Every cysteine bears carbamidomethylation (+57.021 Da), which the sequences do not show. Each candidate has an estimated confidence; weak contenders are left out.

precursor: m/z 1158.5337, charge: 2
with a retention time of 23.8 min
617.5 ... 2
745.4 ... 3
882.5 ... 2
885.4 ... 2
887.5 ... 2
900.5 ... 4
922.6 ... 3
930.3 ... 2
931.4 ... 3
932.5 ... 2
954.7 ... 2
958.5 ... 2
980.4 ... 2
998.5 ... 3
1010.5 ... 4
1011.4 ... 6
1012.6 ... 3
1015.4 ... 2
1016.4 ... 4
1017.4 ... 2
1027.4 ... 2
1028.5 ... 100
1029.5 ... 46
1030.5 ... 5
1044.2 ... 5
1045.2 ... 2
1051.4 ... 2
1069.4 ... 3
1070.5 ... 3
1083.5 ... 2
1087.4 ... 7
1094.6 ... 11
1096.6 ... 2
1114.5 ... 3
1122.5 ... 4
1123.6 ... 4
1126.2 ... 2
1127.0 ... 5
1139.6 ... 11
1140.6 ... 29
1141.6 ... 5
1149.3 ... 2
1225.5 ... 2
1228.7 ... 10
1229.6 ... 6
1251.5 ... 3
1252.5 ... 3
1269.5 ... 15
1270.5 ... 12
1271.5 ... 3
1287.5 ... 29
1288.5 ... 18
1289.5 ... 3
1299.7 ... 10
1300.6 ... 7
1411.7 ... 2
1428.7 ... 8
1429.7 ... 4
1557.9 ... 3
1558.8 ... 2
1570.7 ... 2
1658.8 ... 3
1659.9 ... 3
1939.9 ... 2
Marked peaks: y6 745.4; y8 +GE 931.4; y9 +P 1028.5; y11 +AE 1228.7; y12 +A 1299.7; y13 +E 1428.7; y14 +E 1557.9; y15 +T 1658.8; y17^2 +GQ 922.6; b13 1288.5; y9-18 1010.5; y9-17 1011.4; y10-18 1139.6; y10-17 1140.6; y8 isotope 932.5; y9-17 isotope 1012.6; y9 isotope 1029.5; y11 isotope 1229.6; b13 isotope 1289.5; y12 isotope 1300.6; y13 isotope 1429.7; y14 isotope 1558.8; y15 isotope 1659.9
Candidate: GQTADGQTEEAAEPGEQLQTQK (confident, 99%)
Molecular formula: C93H150N28O41 | Intensity explained: 63% | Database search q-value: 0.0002 | Order taken from the database: G1-D5, G6-Q7, A12-E13, G15-E16, Q17-K22

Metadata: Conditions of this sample: run type: standard; material: synthetic tryptic peptide pool. Peptides were fragmented with CID and the spectra were recorded on Orbitrap Fusion ETD. Fragment m/z values are accurate only to about 0.5. Source: synthetic peptides.